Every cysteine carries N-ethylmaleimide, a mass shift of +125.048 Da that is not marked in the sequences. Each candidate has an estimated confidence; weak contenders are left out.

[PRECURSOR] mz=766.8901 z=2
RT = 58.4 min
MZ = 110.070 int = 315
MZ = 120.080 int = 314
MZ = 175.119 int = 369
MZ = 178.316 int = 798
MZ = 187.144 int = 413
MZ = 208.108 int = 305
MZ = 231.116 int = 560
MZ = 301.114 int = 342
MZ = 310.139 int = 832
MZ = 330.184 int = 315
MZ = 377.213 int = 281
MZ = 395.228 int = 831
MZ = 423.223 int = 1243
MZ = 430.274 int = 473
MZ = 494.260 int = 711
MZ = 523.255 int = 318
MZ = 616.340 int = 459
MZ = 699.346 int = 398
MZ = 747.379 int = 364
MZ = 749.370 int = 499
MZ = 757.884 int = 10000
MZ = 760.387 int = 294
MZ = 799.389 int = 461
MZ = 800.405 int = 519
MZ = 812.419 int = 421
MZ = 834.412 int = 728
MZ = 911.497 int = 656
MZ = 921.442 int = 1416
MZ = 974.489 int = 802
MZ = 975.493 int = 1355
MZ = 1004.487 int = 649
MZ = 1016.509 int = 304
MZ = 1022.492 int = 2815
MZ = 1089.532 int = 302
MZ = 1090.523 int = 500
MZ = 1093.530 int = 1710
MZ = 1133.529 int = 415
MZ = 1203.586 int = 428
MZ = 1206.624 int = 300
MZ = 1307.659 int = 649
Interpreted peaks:
175.119 → y1 +R
430.274 → y4 +ALA
616.340 → y6 +AD
747.379 → y7 +M
834.412 → y8 +S
921.442 → y9 +S
1022.492 → y10 +T
1093.530 → y11 +A
1307.659 → y13 +TL
1004.487 → y10-18
208.108 → b2-18
310.139 → b3-17
423.223 → b4-17
494.260 → b5-17
757.884 → prec-18^2
Suggested sequence: QPTLATSSMADALAR
Chance of being right: 99%
Modifications: none | Chemical formula: C63H109N19O23S | Bonds covered: 9 of 14 | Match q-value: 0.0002 | Measured neutral mass: 1531.766 Da

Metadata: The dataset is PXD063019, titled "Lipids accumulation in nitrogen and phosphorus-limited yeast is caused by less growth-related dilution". The study covers Yarrowia lipolytica and Rhodotorula toruloides. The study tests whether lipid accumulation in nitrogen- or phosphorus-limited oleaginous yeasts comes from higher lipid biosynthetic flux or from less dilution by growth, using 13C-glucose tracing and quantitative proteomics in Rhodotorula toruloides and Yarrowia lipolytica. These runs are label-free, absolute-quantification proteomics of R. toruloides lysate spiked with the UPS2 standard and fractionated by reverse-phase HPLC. Recorded for this sample: strain: IFO0880; material: cells; method: label-free data-dependent acquisition, Orbitrap Fusion Lumos. Proteins were digested with trypsin. How were the ions fragmented? By HCD.